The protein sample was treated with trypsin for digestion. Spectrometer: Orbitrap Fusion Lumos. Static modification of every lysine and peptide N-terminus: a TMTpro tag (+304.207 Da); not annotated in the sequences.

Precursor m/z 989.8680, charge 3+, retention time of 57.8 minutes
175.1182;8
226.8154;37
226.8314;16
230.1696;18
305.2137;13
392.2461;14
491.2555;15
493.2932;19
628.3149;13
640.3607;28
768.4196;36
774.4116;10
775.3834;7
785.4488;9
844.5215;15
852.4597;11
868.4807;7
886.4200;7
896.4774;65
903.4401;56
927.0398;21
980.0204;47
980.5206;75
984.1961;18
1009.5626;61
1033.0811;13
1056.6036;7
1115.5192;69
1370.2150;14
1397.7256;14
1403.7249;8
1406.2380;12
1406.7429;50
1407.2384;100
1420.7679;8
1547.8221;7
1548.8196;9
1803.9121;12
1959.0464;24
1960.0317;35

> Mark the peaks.
175.1182 (y1 +R) | 491.2555 (y4 +SQT) | 628.3149 (y5 +H) | 775.3834 (y6 +F) | 903.4401 (y7 +Q) | 1115.5192 (y9 +PD) | 1547.8221 (y10 +K) | 774.4116 (y10(2+)) | 852.4597 (y12(2+) +GV) | 1959.0464 (y15 +PGT) | 980.0204 (y15(2+)) | 392.2461 (b1 +S) | 493.2932 (b2 +T) | 640.3607 (b3 +F) | 768.4196 (b4 +Q) | 896.4774 (b5 +Q) | 1009.5626 (b6 +L) | 1420.7679 (b11) | 927.0398 (b12(2+) +K) | 1033.0811 (b14(2+) +PD) | 886.4200 (y7-NH3) | 868.4807 (a5) | 984.1961 (precursor-NH3(3+)) | 844.5215 (PGTGVK internal) | 305.2137 (intact tag) | 980.5206 (y15(2+) 13C) | 1548.8196 (y10 13C)

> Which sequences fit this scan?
{"STFQQLPGTGVKPDQFHSQTR": "99%"}